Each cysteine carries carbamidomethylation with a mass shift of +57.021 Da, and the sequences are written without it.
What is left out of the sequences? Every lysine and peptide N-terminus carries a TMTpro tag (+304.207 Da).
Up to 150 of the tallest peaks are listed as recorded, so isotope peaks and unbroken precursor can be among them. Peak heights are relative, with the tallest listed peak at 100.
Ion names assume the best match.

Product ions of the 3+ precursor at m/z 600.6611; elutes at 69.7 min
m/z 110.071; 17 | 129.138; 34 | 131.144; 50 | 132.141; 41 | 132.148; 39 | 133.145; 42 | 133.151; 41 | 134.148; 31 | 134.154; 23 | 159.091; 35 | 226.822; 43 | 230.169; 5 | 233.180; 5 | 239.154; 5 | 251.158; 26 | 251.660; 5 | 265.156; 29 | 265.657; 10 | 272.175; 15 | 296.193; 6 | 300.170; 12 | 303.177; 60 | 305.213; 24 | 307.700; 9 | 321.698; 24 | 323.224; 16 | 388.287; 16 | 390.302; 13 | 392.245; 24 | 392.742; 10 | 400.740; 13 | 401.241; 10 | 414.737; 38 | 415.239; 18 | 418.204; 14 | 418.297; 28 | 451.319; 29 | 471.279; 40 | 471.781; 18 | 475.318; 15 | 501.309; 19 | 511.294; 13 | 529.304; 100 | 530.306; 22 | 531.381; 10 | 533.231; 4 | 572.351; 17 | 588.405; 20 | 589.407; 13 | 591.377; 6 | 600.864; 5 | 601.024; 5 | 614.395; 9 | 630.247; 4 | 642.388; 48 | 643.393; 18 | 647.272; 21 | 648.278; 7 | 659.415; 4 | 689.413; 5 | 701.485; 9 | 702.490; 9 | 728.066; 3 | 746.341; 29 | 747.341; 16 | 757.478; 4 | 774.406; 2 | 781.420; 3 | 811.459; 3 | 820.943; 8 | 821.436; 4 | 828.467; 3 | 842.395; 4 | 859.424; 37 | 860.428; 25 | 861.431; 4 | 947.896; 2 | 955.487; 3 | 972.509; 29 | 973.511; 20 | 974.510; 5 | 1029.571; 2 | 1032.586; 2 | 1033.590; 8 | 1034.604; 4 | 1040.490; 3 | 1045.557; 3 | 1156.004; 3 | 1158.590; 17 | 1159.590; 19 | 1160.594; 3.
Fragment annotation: 303.177 = y2 +QR | 418.204 = y3 +D | 533.231 = y4 +D | 647.272 = y5 +N | 746.341 = y6 +V | 859.424 = y7 +L | 972.509 = y8 +L | 1158.590 = y9 +W | 392.245 = b1 +S | 529.304 = b2 +H | 265.156 = b2++ | 642.388 = b3 +I | 321.698 = b3++ | 828.467 = b4 +W | 414.737 = b4++ | 471.279 = b5++ +L | 630.247 = y5-NH3 | 842.395 = y7-NH3 | 955.487 = y8-NH3 | 511.294 = b2-H2O | 501.309 = a2 | 614.395 = a3 | 272.175 = internal-IW-CO | 300.170 = internal-IW | 110.071 = imm. H | 159.091 = imm. W | 305.213 = intact tag | 129.138 = reporter | 131.144 = reporter | 132.141 = reporter | 132.148 = reporter | 133.145 = reporter | 133.151 = reporter | 134.148 = reporter | 134.154 = reporter | 265.657 = b2++ M+1 | 415.239 = b4++ M+1 | 471.781 = b5++ M+1 | 530.306 = b2 M+1 | 643.393 = b3 M+1 | 648.278 = y5 M+1 | 747.341 = y6 M+1 | 860.428 = y7 M+1 | 861.431 = y7 M+2 | 973.511 = y8 M+1 | 974.510 = y8 M+2 | 1159.590 = y9 M+1 | 1160.594 = y9 M+2
Match: SHIWLLVNDDQR
Match confidence: 99%
Intensity explained: 74% | Bond coverage: 10 of 11 | Order taken from the database: Q11-R12

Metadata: The digest was prepared with trypsin. Data acquired on Orbitrap Fusion Lumos.